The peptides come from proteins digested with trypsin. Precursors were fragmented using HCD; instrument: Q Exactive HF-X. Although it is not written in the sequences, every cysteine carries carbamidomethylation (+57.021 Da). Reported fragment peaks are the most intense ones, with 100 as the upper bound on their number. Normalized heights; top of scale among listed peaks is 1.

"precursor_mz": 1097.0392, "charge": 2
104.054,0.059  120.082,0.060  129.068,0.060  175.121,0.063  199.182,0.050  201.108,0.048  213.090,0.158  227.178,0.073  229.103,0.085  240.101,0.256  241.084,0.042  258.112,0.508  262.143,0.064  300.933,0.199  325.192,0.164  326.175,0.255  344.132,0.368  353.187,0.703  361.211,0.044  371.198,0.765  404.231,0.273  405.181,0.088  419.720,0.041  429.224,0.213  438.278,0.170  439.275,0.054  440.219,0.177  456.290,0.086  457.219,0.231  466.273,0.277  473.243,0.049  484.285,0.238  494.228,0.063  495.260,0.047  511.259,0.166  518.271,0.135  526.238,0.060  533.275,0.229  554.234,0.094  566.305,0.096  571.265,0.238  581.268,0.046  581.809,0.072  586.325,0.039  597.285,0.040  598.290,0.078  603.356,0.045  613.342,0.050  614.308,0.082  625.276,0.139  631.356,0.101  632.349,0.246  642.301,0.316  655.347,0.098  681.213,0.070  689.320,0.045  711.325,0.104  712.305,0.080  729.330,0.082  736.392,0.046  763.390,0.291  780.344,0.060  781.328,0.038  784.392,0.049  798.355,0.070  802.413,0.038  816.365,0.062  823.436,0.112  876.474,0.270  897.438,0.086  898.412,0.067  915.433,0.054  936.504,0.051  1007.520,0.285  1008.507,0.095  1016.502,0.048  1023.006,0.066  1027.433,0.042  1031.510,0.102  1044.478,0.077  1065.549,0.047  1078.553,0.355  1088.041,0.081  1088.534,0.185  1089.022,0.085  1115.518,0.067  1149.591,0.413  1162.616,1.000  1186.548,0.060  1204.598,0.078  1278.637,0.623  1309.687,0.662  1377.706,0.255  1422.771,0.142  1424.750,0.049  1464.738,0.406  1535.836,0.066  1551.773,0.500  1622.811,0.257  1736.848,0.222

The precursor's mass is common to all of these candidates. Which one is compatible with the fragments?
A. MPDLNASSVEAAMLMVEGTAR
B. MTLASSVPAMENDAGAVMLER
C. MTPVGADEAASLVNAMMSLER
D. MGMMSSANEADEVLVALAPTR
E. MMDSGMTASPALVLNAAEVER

A: MPDLNASSVEAAMLMVEGTAR. b and y ions with a match: 26 for A, 2 for B, 3 for C, 2 for D and 2 for E.

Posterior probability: 0.99
Peak identities:
ion	m/z
y1	175.121
y4	404.231
y5	533.275
y6	632.349
y7	763.390
y8	876.474
y9	1007.520
y10	1078.553
y11	1149.591
y12	1278.637
y13	1377.706
y14	1464.738
y15	1551.773
y16	1622.811
y17	1736.848
y20 2+	1031.510
b2	229.103
b3	344.132
b4	457.219
b5	571.265
b6	642.301
b7	729.330
b8	816.365
b9	915.433
b10	1044.478
b11	1115.518
b12	1186.548
y20-NH3 2+	1023.006
b5-NH3	554.234
b6-NH3	625.276
b7-H2O	711.325
b7-NH3	712.305
b8-H2O	798.355
b9-NH3	898.412
a2	201.108
a4	429.224
a6	614.308
precursor-H2O 2+	1088.041
precursor-NH3 2+	1088.534
int. PD	213.090
int. PDL	326.175
int. VEAA	371.198
int. PDLN	440.219
int. PDLNA	511.259
int. PDLNAS	598.290
M immonium	104.054